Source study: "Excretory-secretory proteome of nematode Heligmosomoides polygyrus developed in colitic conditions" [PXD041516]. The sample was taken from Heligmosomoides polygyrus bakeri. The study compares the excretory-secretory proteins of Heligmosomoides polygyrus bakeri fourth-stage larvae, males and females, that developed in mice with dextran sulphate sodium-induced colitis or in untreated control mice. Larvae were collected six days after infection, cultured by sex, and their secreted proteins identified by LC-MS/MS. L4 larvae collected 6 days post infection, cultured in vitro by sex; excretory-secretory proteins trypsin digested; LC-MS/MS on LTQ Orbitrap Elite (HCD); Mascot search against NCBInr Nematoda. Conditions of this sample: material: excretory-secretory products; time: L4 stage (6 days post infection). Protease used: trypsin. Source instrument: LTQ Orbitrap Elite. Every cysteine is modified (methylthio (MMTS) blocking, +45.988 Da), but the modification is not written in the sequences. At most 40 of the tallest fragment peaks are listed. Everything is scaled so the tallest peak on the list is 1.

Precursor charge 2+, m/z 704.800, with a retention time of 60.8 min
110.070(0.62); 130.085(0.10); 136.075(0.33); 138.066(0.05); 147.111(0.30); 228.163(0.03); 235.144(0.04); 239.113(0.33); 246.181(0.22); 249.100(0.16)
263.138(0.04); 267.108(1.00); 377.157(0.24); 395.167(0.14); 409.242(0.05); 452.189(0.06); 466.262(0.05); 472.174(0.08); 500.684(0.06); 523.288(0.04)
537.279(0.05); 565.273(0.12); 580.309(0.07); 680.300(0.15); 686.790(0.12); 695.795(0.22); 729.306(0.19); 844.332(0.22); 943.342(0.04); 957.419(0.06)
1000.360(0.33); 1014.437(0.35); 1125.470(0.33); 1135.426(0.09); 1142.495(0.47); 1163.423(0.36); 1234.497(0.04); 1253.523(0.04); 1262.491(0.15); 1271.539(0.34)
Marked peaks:
  147.11 y1 +K
  246.18 y2 +V
  409.24 y3 +Y
  466.26 y4 +G
  523.29 y5 +G
  580.31 y6 +G
  729.31 y7 +C
  844.33 y8 +D
  957.42 y9 +I
  1014.44 y10 +G
  1142.50 y11 +Q
  1271.54 y12 +E
  267.11 b2 +HE
  395.17 b3 +Q
  452.19 b4 +G
  565.27 b5 +I
  680.30 b6 +D
  943.34 b9 +CGG
  472.17 b9^2+
  1000.36 b10 +G
  500.68 b10^2+
  1163.42 b11 +Y
  1262.49 b12 +V
  130.09 y1-NH3
  1125.47 y11-NH3
  1253.52 y12-H2O
  249.10 b2-H2O
  377.16 b3-H2O
  239.11 a2
  537.28 a5
  1135.43 a11
  1234.50 a12
  695.80 parent-H2O^2+
  235.14 YV-CO internal
  263.14 YV internal
  110.07 Imm-H
  136.08 Imm-Y
Candidates, best first:
1. HEQGIDCGGGYVK (prob. 99%)
PTMs: only the fixed ones
Formula: C58H89N17O20S2
Calculated monoisotopic mass: 1407.5911 Da
Intensity explained: 97%
Backbone bonds with an ion: 12 of 12
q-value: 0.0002
Residues whose order the peaks leave open: none